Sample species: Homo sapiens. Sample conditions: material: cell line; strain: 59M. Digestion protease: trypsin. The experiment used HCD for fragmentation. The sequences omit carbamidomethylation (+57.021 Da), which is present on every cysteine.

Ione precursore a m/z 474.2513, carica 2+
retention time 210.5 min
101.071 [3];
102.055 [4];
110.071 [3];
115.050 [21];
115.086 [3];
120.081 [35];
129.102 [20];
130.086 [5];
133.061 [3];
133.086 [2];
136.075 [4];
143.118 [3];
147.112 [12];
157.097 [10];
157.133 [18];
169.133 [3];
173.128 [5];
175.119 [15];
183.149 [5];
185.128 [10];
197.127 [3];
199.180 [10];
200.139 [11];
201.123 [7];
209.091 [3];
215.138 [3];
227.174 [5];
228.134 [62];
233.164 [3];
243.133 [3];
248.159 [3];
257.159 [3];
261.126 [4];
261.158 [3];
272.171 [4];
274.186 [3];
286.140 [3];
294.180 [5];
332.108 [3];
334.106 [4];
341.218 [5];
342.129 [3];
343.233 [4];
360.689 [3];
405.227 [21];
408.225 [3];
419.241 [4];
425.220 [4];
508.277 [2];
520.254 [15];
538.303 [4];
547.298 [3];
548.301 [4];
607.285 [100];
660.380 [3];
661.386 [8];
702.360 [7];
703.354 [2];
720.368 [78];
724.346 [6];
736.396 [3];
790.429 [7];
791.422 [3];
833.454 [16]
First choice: [Carbamyl]-ALLSDMVR
Probability: 99%
Lower-ranked matches: -
Modified residues: carbamylation on the N-terminus; Molecular formula: C39H70N12O13S; Calculated mass: 946.4906 Da; Intensity explained: 62%; Source protein: Transcription elongation regulator 1 (TCERG1, O14776); Residues the ladder does not order: none
Annotated peaks:
m/z 115.05: b_1
m/z 173.13: internal-LS-28
m/z 175.12: y_1
m/z 199.18: internal-LL-28
m/z 200.14: a_2
m/z 201.12: internal-LS
m/z 227.17: internal-LL
m/z 228.13: b_2
m/z 257.16: y_2-17
m/z 274.19: y_2
m/z 334.11: internal-SDM
m/z 341.22: b_3
m/z 360.69: y_6^2+
m/z 405.23: y_3
m/z 408.23: y_7-18^2+
m/z 520.25: y_4
m/z 607.29: y_5
m/z 702.36: y_6-18
m/z 720.37: y_6
m/z 833.45: y_7